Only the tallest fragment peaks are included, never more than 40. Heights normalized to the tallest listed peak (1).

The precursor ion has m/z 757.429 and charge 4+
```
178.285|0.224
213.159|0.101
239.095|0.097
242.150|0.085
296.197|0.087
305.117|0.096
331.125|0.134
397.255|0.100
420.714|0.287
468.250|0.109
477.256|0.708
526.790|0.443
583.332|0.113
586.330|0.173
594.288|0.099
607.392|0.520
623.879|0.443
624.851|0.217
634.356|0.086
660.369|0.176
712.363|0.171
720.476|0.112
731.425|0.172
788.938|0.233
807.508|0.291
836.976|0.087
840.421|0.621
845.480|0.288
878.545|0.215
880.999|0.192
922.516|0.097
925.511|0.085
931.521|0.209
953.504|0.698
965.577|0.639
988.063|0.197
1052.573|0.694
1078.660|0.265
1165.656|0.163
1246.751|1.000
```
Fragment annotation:
m/z 397.255: y(3)+
m/z 607.392: y(5)+
m/z 720.476: y(6)+
m/z 807.508: y(7)+
m/z 878.545: y(8)+
m/z 965.577: y(9)+
m/z 1078.660: y(10)+
m/z 1246.751: y(12)+
m/z 623.879: y(12)++
m/z 731.425: y(15)++
m/z 788.938: y(16)++
m/z 845.480: y(17)++
m/z 880.999: y(18)++
m/z 931.521: y(19)++
m/z 988.063: y(20)++
m/z 712.363: b(6)+
m/z 840.421: b(7)+
m/z 420.714: b(7)++
m/z 953.504: b(8)+
m/z 477.256: b(8)++
m/z 1052.573: b(9)+
m/z 526.790: b(9)++
m/z 1165.656: b(10)+
m/z 583.332: b(10)++
m/z 922.516: y(19)-H2O++
m/z 468.250: b(8)-H2O++
m/z 624.851: b(11)-H2O++
m/z 660.369: b(12)-H2O++
m/z 925.511: a(8)+
m/z 213.159: int(LV)
m/z 242.150: int(LQ)
m/z 331.125: int(DGGT)
Peptide: EREPSLQLVLTALDGGTPALSASLPIHIK
Confidence: confident, 99%
Mods: none; Molecular formula: C135H228N36O42; Calculated mass: 3025.6812 Da; Matched intensity: 91%; Protein's organism: Homo sapiens; Precursor neutral mass: 3025.687 Da

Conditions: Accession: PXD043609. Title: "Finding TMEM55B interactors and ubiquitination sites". The biological material was derived from Homo sapiens. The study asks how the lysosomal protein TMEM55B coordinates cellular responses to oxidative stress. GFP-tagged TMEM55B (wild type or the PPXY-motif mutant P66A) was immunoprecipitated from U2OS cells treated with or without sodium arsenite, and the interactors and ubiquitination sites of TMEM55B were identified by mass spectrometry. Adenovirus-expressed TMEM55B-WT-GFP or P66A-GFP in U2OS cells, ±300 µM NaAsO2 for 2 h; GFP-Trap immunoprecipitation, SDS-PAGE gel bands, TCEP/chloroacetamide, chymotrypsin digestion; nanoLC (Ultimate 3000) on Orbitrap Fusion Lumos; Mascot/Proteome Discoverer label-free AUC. Sample conditions: strain: U2OS; material: cells; genotype: overexpression of TMEM55B-GFP; extract: GFP immunoprecipitation, gel bands. Spectra were recorded on Orbitrap Fusion Lumos using HCD fragmentation.